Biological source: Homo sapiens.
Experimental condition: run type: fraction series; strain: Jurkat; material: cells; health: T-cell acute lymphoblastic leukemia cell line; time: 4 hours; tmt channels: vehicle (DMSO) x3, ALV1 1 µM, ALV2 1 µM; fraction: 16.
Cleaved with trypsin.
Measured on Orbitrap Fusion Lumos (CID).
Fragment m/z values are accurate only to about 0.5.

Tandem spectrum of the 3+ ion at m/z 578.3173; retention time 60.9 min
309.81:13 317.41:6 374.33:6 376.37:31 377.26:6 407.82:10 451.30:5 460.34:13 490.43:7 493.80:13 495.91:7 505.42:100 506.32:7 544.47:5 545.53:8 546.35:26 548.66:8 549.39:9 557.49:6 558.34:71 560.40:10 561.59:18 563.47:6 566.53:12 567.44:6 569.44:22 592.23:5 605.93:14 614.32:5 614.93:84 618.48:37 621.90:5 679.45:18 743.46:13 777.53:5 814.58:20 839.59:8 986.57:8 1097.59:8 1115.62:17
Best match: (+229.16)-AALEEAN(+0.98)GEIEK(+229.16)
Confidence: 95%
Formula: C69[13C]8H127N15[15N]2O27; Calculated mass: 1731.9296 Da; Precursor error: +0.2 ppm; Explained intensity: 77%; Cleavages seen: 7 of 11; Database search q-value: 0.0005; Protein match: Mixed lineage kinase domain-like protein (MLKL, Q8NB16); Location: 67-78; Protein's organism: Homo sapiens; Observed mass: 1731.930 Da; Stretches of unproven order: A1-E4, N7-G8
Peak labels: [(309.81, "y3^2"), (374.33, "y4^2"), (376.37, "y1"), (377.26, "y1+i"), (407.82, "b6^2"), (451.30, "y6-18^2"), (460.34, "y6^2"), (493.80, "b8^2"), (495.91, "y7^2"), (505.42, "y2"), (506.32, "y2+i"), (549.39, "b9-18^2"), (558.34, "b9^2"), (560.40, "y8^2"), (605.93, "b10-18^2"), (614.32, "b4"), (614.93, "b10^2"), (618.48, "y3"), (679.45, "b11^2"), (743.46, "b5"), (814.58, "b6"), (986.57, "b8"), (1097.59, "b9-18"), (1115.62, "b9")]